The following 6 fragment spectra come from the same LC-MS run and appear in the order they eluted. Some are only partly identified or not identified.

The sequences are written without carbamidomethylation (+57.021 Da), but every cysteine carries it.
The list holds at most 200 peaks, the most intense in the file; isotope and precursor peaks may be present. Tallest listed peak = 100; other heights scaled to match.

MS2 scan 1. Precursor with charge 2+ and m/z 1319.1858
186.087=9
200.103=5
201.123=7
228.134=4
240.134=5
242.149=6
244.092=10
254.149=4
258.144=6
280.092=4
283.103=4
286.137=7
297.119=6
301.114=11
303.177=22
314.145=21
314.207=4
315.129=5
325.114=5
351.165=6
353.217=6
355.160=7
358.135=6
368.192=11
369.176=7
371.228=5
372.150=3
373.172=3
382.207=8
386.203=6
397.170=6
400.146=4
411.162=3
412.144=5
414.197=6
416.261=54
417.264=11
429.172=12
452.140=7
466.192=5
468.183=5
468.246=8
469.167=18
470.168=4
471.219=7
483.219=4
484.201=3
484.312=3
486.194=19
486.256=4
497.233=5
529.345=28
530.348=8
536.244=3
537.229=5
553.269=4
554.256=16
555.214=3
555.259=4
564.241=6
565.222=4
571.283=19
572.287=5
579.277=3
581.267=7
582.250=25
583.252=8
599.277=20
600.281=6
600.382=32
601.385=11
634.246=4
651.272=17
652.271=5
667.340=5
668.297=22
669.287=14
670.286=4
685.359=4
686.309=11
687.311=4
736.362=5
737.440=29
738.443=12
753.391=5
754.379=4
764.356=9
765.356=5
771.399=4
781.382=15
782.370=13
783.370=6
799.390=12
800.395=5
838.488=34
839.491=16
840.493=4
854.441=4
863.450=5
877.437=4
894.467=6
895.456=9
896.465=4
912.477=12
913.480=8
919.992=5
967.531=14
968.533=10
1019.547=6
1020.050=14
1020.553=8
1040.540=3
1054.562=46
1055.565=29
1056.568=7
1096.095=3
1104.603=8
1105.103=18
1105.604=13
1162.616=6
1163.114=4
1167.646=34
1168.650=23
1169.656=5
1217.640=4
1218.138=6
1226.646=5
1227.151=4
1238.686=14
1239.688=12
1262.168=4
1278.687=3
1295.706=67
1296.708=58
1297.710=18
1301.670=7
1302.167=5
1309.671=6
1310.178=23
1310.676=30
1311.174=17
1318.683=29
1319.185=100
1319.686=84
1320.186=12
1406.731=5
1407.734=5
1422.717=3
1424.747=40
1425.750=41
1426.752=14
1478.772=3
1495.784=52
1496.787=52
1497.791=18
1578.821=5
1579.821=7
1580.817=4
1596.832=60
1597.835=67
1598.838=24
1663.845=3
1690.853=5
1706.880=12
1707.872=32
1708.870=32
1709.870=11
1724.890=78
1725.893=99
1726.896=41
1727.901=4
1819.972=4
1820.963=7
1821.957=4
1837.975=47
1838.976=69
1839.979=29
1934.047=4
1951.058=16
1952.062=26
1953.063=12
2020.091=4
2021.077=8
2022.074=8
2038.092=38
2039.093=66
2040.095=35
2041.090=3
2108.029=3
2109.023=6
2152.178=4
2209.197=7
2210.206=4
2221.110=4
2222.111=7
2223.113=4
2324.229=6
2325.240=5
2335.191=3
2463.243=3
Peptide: NAQDGISLIQTAEGALDEAHAILQR at M+3, probability 0.98
Molecular formula: C111H184N34O40 | From protein: Flagellin (SAMN05660923_00219, A0A1H2QU08)
What each peak is: 186.09: b(2), 240.13: internal GIS-H2O, 242.15: internal GAL, 258.14: internal GIS, 286.14: internal DGI, 297.12: b(3)-NH3, 301.11: internal QDG, 303.18: y(2), 314.15: b(3), 314.21: internal ISL, 315.13: internal AQD, 371.23: internal GISL, 372.15: internal AQDG, 373.17: internal DGIS, 411.16: b(4)-H2O, 412.14: b(4)-NH3, 414.20: internal QDGI, 416.26: y(3), 417.26: y(3) isotope, 429.17: b(4), 468.18: b(5)-H2O, 469.17: b(5)-NH3, 470.17: b(5)-NH3 isotope, 486.19: b(5), 529.35: y(4), 530.35: y(4) isotope, 571.28: a(6), 572.29: a(6) isotope, 581.27: b(6)-H2O, 582.25: b(6)-NH3, 583.25: b(6)-NH3 isotope, 599.28: b(6), 600.28: b(6) isotope, 600.38: y(5), 601.39: y(5) isotope, 668.30: b(7)-H2O, 669.29: b(7)-NH3, 670.29: b(7)-NH3 isotope, 686.31: b(7), 687.31: b(7) isotope, 737.44: y(6), 738.44: y(6) isotope, 771.40: a(8), 781.38: b(8)-H2O, 782.37: b(8)-NH3, 783.37: b(8)-NH3 isotope, 799.39: b(8), 800.40: b(8) isotope, 894.47: b(9)-H2O, 895.46: b(9)-NH3, 896.47: b(9)-NH3 isotope, 912.48: b(9), 913.48: b(9) isotope, 1040.54: b(10)

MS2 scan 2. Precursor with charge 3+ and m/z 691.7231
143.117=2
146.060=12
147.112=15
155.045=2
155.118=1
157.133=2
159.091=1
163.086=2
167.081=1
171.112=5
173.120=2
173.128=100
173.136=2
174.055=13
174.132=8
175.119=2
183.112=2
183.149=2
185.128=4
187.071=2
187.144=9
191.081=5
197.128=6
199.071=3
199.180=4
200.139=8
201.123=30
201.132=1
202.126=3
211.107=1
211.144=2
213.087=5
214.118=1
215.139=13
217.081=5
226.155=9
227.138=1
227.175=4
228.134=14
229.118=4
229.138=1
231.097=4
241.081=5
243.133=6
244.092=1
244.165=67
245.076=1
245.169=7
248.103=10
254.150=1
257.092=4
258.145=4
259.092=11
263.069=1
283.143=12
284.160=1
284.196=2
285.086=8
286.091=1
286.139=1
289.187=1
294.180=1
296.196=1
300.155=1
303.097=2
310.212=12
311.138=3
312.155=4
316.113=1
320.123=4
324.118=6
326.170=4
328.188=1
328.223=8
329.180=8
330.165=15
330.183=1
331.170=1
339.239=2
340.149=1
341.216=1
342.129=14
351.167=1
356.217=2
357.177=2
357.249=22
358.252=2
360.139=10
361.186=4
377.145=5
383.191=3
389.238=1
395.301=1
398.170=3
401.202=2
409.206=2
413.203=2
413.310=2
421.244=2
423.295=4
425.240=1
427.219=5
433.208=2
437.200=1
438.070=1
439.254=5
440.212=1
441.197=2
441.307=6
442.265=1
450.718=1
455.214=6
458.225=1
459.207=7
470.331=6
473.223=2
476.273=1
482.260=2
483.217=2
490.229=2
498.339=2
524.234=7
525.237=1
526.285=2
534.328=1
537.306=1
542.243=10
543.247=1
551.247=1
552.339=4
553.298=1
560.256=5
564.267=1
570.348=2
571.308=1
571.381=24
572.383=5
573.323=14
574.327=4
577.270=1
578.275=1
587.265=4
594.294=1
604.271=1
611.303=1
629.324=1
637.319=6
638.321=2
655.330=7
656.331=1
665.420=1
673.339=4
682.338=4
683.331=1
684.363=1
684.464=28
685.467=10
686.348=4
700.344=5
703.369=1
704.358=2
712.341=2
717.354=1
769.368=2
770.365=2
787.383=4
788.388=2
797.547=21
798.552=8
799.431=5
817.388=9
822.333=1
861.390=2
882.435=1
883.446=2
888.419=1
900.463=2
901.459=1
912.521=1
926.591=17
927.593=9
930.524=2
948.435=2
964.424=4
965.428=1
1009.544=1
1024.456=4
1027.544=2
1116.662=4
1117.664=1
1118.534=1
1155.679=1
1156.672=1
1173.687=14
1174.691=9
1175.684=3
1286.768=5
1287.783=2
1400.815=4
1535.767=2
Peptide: SIEETLNLGW[Trp->Kynurenin]ELLTILPK, probability 0.90
Molecular formula: C95H157N21O30 | From protein: V-type ATP synthase beta chain (atpB, F4LR49)
What each peak is: 143.12: internal LG-CO, 147.11: y(1), 159.09: imm. W, 171.11: internal LG, 173.13: a(2), 174.13: a(2) isotope, 183.11: b(2)-H2O, 183.15: internal LP-CO, 187.14: internal TL-CO, 197.13: internal TL-H2O, 199.18: internal LL-CO, 200.14: internal LN-CO, 201.12: b(2), 202.13: b(2) isotope, 211.14: internal LP, 213.09: internal ET-H2O, 215.14: internal TL, 226.16: y(2)-H2O, 227.14: y(2)-NH3, 227.18: internal LL, 228.13: internal LN, 229.14: internal LN isotope, 231.10: internal ET, 241.08: internal EE-H2O, 243.13: internal IE, 244.17: y(2), 245.17: y(2) isotope, 248.10: internal GW[Trp->Kynurenin], 259.09: internal EE, 310.21: internal LLT-H2O, 312.16: b(3)-H2O, 320.12: internal W[Trp->Kynurenin]E, 328.22: internal LLT, 329.18: internal TLN, 330.17: b(3), 330.18: internal TLN isotope, 331.17: b(3) isotope, 339.24: y(3)-H2O, 341.22: internal LNL, 342.13: internal EET-H2O, 356.22: internal ELL, 357.25: y(3), 358.25: y(3) isotope, 360.14: internal EET, 361.19: internal LGW[Trp->Kynurenin], 377.15: internal GW[Trp->Kynurenin]E, 433.21: internal W[Trp->Kynurenin]EL, 441.20: b(4)-H2O, 441.31: internal LLTI, 442.27: internal TLNL, 458.23: internal ETLN, 459.21: b(4), 470.33: y(4), 473.22: internal IEET, 490.23: internal LGW[Trp->Kynurenin]E, 542.24: b(5)-H2O, 543.25: b(5)-H2O isotope, 560.26: b(5), 571.38: y(5), 572.38: y(5) isotope, 655.33: b(6)-H2O, 656.33: b(6)-H2O isotope, 673.34: b(6), 684.46: y(6), 685.47: y(6) isotope, 769.37: b(7)-H2O, 770.37: b(7)-H2O isotope, 787.38: b(7), 788.39: b(7) isotope, 797.55: y(7), 798.55: y(7) isotope, 883.45: b(8)-NH3, 900.46: b(8), 901.46: b(8) isotope, 926.59: y(8), 927.59: y(8) isotope, 1116.66: y(9), 1117.66: y(9) isotope, 1155.68: y(10)-H2O, 1173.69: y(10), 1174.69: y(10) isotope, 1286.77: y(11), 1400.82: y(12)

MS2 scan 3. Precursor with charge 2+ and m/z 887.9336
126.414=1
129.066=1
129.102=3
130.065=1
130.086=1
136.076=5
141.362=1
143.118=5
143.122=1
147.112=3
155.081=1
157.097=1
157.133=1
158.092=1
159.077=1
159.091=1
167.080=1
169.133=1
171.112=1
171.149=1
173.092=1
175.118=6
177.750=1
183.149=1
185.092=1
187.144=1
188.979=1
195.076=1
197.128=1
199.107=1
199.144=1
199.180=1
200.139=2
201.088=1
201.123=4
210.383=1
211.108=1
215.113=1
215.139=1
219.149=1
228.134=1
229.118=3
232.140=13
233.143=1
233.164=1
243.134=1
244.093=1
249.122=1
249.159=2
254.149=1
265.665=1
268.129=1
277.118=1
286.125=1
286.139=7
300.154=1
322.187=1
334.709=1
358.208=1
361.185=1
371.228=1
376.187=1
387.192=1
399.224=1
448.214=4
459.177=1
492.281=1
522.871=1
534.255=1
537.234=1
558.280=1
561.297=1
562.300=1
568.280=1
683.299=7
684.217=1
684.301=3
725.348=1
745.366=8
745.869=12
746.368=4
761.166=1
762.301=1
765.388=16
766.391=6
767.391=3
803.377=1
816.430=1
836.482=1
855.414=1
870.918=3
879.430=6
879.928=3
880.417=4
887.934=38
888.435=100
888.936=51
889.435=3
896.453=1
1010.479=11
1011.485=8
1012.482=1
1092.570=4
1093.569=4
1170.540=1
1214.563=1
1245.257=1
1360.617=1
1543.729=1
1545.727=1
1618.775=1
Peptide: GIDIFDLVDGFISEGR with a sodium ion in place of a proton (+21.982 Da) (unlocalised), probability 0.90
From protein: Citrate synthase (Cthe_3027, A3DJU4)
What each peak is: 143.12: a(2), 158.09: y(1)-NH3, 171.11: b(2), 175.12: y(1), 201.12: internal IS, 215.11: y(2)-NH3, 229.12: internal ID, 232.14: y(2), 233.14: y(2) isotope, 268.13: b(3)-H2O, 286.14: b(3), 361.19: y(3), 371.23: a(4), 376.19: internal DIF, 399.22: b(4), 448.21: y(4), 561.30: y(5), 683.30: b(6), 684.30: b(6) isotope, 745.37: y(13)(2+), 745.87: y(13)(2+) isotope, 746.37: y(13)(2+) 2nd isotope, 765.39: y(7), 766.39: y(7) isotope, 767.39: y(7) 2nd isotope, 880.42: y(8), 887.93: precursor(2+), 1010.48: b(9), 1011.49: b(9) isotope, 1012.48: b(9) 2nd isotope, 1092.57: y(10), 1093.57: y(10) isotope, 1214.56: b(11), 1543.73: b(14)

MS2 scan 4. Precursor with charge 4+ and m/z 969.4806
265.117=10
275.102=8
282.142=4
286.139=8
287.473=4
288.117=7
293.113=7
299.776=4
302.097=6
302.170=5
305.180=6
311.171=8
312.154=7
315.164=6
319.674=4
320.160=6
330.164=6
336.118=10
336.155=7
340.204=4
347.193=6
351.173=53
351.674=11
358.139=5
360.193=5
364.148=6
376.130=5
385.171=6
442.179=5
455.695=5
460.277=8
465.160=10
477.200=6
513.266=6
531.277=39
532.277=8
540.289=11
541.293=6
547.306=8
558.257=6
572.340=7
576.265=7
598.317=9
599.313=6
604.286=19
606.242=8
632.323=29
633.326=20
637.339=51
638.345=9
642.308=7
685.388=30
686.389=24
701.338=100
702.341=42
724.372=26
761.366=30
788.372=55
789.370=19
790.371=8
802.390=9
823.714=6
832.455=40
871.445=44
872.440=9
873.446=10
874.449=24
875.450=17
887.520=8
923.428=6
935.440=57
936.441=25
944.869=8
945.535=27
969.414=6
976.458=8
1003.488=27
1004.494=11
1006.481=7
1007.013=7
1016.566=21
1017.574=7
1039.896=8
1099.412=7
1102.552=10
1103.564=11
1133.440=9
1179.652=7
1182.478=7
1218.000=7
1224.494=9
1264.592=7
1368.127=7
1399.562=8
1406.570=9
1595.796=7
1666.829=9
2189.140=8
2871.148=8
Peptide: EYTTVTEVSGPLM[Oxidation]IVEGVEGVAYSEIVEIETPTGEK at M+3, probability 0.60
What each peak is: 265.12: a(2), 275.10: b(2)-H2O, 293.11: b(2), 315.16: y(3)-H2O, 477.20: b(4)-H2O, 513.27: y(5)-H2O, 531.28: y(5), 532.28: y(5) isotope, 576.27: b(5)-H2O, 632.32: y(6), 633.33: y(6) isotope, 761.37: y(7), 874.45: y(8), 875.45: y(8) isotope, 923.43: b(8), 1003.49: y(9), 1004.49: y(9) isotope, 1102.55: y(10), 1103.56: y(10) isotope

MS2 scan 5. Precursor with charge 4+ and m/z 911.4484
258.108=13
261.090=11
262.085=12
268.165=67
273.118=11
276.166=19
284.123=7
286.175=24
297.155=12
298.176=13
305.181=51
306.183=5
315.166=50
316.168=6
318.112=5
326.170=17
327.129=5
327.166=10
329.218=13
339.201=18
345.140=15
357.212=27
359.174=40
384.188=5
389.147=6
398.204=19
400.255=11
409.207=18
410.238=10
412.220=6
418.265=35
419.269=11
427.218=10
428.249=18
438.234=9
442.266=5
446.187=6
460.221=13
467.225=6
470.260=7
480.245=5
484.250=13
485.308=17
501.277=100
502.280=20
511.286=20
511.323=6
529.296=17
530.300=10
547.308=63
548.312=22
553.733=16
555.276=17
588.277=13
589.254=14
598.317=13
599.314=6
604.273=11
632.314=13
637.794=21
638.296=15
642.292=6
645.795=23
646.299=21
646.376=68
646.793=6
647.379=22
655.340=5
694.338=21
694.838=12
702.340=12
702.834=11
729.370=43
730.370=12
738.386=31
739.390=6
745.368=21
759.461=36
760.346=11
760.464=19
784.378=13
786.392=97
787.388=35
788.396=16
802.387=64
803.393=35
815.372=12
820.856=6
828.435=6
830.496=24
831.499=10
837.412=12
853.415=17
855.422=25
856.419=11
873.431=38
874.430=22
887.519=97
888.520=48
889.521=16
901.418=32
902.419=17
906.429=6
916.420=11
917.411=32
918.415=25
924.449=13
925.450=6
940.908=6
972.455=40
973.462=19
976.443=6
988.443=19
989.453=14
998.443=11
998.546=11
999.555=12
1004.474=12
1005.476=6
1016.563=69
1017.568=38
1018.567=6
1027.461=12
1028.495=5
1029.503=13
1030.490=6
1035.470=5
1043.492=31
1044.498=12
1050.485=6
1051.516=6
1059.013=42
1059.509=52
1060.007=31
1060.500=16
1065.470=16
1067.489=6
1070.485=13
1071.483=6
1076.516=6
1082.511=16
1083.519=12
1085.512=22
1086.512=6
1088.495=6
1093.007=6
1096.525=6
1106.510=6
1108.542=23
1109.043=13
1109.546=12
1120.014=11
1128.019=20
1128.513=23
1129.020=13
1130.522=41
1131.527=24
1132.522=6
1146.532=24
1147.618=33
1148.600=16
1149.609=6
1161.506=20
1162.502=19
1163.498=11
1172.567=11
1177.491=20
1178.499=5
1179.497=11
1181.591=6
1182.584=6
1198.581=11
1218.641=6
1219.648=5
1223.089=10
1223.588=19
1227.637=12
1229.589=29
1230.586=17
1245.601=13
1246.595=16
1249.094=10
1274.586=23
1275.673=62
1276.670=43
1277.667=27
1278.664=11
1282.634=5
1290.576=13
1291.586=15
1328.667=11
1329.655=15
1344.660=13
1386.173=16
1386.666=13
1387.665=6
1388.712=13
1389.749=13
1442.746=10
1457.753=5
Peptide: no reliable match

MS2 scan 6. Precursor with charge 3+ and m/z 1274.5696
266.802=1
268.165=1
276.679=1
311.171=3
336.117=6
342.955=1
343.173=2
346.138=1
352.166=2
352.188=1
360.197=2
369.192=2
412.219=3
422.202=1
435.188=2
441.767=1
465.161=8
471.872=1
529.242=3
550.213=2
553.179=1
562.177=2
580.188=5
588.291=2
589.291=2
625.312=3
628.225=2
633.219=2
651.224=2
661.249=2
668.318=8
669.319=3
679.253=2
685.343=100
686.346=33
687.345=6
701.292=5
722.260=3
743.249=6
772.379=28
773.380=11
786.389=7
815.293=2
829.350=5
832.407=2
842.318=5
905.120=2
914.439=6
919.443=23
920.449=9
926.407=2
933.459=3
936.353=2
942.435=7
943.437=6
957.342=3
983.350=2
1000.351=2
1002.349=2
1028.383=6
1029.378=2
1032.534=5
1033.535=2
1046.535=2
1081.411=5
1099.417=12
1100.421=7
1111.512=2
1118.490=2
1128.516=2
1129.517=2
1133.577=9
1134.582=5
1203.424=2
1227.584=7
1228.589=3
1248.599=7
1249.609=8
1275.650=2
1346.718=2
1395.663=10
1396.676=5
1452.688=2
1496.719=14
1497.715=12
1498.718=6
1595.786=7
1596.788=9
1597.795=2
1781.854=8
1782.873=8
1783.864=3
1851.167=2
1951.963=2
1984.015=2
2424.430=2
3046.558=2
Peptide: none found

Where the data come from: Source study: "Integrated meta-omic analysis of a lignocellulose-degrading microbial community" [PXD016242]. Conditions of this sample: organism: SEM1b microbial consortium (Ruminiclostridium thermocellum, Coprothermobacter proteolyticus, Methanothermobacter thermautotrophicus and others); material: cells from culture; medium: spruce cellulose medium; time: 18 h. The proteins were cleaved with trypsin. Spectra from Q Exactive, fragmentation method HCD.